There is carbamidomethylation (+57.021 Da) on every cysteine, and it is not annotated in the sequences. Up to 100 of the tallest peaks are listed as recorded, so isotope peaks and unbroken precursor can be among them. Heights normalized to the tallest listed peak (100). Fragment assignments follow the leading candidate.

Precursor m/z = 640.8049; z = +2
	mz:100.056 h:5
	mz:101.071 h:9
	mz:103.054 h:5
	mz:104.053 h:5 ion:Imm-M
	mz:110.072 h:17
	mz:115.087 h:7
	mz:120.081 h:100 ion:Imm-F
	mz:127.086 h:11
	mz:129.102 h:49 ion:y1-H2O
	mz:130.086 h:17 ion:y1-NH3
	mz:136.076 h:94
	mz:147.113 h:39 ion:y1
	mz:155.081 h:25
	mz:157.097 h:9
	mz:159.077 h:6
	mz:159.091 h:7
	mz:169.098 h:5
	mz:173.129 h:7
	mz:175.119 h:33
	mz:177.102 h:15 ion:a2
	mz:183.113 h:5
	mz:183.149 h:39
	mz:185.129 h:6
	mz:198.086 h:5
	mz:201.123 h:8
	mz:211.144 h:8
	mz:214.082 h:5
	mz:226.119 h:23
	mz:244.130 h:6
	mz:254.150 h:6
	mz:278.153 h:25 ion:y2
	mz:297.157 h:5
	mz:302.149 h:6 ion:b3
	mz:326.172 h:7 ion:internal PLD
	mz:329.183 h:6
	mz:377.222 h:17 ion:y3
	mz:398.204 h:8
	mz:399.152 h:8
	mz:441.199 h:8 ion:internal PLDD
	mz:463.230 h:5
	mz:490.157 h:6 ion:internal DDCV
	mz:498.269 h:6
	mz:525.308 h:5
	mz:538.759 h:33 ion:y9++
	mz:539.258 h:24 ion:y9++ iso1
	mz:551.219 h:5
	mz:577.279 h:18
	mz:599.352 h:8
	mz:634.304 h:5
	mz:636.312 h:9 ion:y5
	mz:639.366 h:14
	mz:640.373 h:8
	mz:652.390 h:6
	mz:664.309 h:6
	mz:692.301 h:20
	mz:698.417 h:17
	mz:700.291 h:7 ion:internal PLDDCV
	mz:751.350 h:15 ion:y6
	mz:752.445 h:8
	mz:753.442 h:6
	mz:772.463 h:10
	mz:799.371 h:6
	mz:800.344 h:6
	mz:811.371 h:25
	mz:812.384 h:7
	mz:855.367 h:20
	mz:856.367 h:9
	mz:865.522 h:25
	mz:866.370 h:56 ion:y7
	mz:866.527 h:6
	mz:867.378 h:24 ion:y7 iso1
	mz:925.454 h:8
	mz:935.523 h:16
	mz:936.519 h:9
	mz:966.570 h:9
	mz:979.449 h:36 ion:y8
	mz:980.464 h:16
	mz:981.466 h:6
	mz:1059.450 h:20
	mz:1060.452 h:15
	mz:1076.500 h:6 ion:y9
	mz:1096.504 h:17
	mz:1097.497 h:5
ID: FGPLDDCVVMK (very high, 99%)
Formula: C56H89N13O17S2; Mass error: +0.9 ppm; Explained intensity: 40%; Cleavages seen: 8 of 10; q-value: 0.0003; Precursor neutral mass: 1279.595 Da
Further peaks fit a co-eluting peptide: LADGLFLESCR, charge 2, m/z 640.82; its peaks: 175.119 [y1]; 185.129 [b2]; 551.219 [y4]; 664.309 [y5]; 811.371 [y6]; 1096.504 [y9]

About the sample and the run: Cleavage enzyme: trypsin. Instrument | Q Exactive.